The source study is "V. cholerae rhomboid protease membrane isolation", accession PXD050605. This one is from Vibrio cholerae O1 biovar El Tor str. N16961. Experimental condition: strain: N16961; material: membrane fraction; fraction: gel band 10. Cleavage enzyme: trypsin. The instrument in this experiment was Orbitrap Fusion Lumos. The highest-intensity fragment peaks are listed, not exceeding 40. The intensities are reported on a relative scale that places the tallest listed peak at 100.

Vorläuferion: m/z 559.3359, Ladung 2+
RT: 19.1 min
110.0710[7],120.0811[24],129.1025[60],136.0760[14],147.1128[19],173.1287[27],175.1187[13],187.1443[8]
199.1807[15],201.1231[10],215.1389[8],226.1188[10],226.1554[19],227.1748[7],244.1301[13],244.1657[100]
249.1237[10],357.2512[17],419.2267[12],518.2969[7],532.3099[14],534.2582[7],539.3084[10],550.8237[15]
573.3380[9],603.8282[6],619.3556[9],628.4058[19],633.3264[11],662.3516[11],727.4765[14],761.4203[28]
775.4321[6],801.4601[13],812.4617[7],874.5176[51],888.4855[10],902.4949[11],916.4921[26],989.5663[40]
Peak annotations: immonium F at 120.0811, y1-H2O at 129.1025, y1 at 147.1128, int VT-CO at 173.1287, int VT at 201.1231, b2-H2O at 226.1188, y2-H2O at 226.1554, b2 at 244.1301, y2 at 244.1657, y3 at 357.2512, int FVTA at 419.2267, precursor-NH3²⁺ at 550.8237, y6 at 628.4058, b6 at 662.3516, y7 at 727.4765, b7 at 761.4203, b8 at 874.5176, y9 at 989.5663
Likeliest peptide: KDFVTAVLPK 0.99
PTMs: none
Formula: C53H88N12O14
Calculated mass: 1116.6543 Da
Error: +2.6 ppm
Backbone bonds with an ion: 8 of 9
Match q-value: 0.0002
Observed mass: 1116.657 Da